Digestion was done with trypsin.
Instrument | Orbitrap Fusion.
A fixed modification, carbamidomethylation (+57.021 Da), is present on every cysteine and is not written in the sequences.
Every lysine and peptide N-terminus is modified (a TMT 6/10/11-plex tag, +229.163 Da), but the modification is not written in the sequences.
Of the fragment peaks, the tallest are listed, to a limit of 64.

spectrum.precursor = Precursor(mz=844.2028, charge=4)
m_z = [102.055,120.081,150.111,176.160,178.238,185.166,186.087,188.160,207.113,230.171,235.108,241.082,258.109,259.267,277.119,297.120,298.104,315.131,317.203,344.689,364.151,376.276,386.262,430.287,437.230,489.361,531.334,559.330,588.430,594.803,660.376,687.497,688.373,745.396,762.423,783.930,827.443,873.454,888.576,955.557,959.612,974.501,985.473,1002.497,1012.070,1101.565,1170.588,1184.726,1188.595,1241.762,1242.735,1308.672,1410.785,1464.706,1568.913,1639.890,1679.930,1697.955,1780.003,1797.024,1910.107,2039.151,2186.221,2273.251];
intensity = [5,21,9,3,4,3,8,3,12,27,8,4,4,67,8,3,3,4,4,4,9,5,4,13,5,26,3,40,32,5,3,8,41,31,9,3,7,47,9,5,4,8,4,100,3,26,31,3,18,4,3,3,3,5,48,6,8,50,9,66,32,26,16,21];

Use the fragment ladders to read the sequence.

Precursor at m/z 844.2028 and 4+, hence neutral mass 3372.782 Da.

The y ladder begins at 19.018 (water plus a proton) and is read from the C-terminus:
y2 489.361: +470.343 = a gap (could be K(+229.16) + L/I, in either order)
y3 588.430: +99.069 = V
y4 687.497: +99.067 = V
y6 888.576: +201.079 = a gap (could be N + S, in either order)
y7 959.612: +71.036 = A
y9 1184.726: +225.114 = a gap (could be P + Q, in either order)
y(n) 1568.913: +384.187 = unidentified residues
y(n) 1697.955: +129.042 = E
y(n) 1797.024: +99.069 = V
y(n) 1910.107: +113.083 = L/I
y(n) 2039.151: +129.044 = E
y(n) 2186.221: +147.070 = F
y(n) 2273.251: +87.030 = S
Whole peptide (MH+) minus the last y ion: 1100.54 = unidentified residues

b-ion series, N-terminus onward, starting at 1.007 (a proton):
b1 317.203: +316.196 = S with the terminal +229.16
b2 430.287: +113.084 = L/I
b3 559.330: +129.043 = E
b4 688.373: +129.043 = E
b5 745.396: +57.023 = G
b6 873.454: +128.058 = Q
b7 1002.497: +129.043 = E
b8 1101.565: +99.068 = V
b9 1188.595: +87.030 = S
b11 1464.706: +276.111 = a gap (could be E + F, in either order)

Reading, N- to C-terminus: SLEEGQEVSFELVE<gap 384.187><gap 225.114>A<gap 201.079>VV<gap 470.343> (unresolved stretches are given as masses). L = Leu or Ile.

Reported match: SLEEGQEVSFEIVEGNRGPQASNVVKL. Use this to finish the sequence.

384.187 = GNRG (calculated 384.187)
225.114 = PQ (calculated 225.111)
201.079 = SN (calculated 201.075)
470.343 = K(tmt)L (calculated 470.342)
The whole peptide comes to 3372.793 Da, against 3372.782 measured.

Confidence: 99%
Matched peaks:
* 489.361 = y2
* 588.430 = y3
* 687.497 = y4
* 888.576 = y6
* 959.612 = y7
* 1184.726 = y9
* 1568.913 = y13
* 1697.955 = y14
* 1797.024 = y15
* 1910.107 = y16
* 955.557 = y16(2+)
* 2039.151 = y17
* 2186.221 = y18
* 2273.251 = y19
* 317.203 = b1
* 430.287 = b2
* 559.330 = b3
* 688.373 = b4
* 745.396 = b5
* 873.454 = b6
* 1002.497 = b7
* 1101.565 = b8
* 1188.595 = b9
* 1464.706 = b11
* 1679.930 = y14-H2O
* 1780.003 = y15-NH3
* 985.473 = b7-NH3
* 1170.588 = b9-H2O
* 531.334 = a3
* 660.376 = a4
* 974.501 = a7
* 186.087 = int. GQ
* 207.113 = int. SF-CO
* 235.108 = int. SF
* 258.109 = int. QE
* 277.119 = int. FE
* 297.120 = int. EGQ-H2O
* 315.131 = int. EGQ
* 364.151 = int. SFE
* 102.055 = Imm-E
* 120.081 = Imm-F
* 230.171 = cleaved tag